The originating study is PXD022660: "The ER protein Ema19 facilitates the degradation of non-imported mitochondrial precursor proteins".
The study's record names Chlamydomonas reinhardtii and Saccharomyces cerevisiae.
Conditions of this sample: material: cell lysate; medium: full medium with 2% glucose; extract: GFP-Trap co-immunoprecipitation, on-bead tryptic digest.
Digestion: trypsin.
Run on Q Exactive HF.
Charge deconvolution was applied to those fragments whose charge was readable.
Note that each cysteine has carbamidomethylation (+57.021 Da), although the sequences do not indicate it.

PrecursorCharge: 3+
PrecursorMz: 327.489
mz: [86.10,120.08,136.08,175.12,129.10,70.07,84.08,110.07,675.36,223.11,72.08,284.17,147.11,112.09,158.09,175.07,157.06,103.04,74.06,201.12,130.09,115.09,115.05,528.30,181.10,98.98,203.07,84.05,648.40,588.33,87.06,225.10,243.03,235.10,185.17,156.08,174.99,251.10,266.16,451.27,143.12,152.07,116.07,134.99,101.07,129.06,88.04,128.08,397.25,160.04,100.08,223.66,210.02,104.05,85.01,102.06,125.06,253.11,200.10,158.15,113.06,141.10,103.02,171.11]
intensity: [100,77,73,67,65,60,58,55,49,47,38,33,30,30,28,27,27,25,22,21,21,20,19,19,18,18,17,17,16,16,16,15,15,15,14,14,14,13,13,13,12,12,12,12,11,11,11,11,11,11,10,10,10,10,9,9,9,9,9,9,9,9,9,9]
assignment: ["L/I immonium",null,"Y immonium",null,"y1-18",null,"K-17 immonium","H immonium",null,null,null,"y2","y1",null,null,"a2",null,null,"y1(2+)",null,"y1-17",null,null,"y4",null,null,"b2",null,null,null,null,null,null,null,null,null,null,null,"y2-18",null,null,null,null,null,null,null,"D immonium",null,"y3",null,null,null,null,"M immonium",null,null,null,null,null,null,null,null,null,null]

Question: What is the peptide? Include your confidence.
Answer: SDSYMLHK
Probability correct: 99%

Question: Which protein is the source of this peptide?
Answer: 26S proteasome regulatory subunit 8 homolog (RPT6, Q01939, Saccharomyces cerevisiae), residues 117 to 124.

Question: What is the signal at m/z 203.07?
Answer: m/z 203.07 is due to b2, that is, the first 2 residues (SD), charge 1+.